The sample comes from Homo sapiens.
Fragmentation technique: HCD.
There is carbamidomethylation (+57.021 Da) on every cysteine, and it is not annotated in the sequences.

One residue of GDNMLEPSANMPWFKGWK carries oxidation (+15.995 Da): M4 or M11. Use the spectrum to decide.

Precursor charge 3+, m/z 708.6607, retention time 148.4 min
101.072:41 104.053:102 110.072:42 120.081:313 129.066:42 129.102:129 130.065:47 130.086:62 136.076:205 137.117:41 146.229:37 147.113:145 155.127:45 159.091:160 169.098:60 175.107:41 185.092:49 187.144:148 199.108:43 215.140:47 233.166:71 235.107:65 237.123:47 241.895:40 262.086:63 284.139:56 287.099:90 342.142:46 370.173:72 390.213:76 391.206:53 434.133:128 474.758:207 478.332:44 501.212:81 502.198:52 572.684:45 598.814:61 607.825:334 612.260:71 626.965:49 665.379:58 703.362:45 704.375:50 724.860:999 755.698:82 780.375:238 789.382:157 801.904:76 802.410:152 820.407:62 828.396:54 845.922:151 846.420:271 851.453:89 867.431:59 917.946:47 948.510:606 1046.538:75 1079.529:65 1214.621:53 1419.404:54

The site turns out to be M4: GDNM(+15.99)LEPSANMPWFKGWK. The fragment evidence, y12++ at 724.860, y13++ at 789.382 and y14++ at 845.922, agrees with M4 but not with M11.

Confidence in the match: high
Peak annotations: 147.113 is y1+, 390.213 is y3+, 665.379 is y5+, 851.453 is y6+, 948.510 is y7+, 474.758 is y7++, 724.860 is y12++, 789.382 is y13++, 845.922 is y14++, 287.099 is b3+, 434.133 is b4+, 129.102 is y1-H2O+, 130.086 is y1-NH3+, 780.375 is y13-H2O++, 612.260 is b6-CH4SO+, 185.092 is internal PS, 262.086 is internal NM(+15.99), 284.139 is internal PW, 370.173 is internal PSAN, 501.212 is internal PSANM, 104.053 is M immonium, 120.081 is F immonium, 159.091 is W immonium, 846.420 is y14++ 13C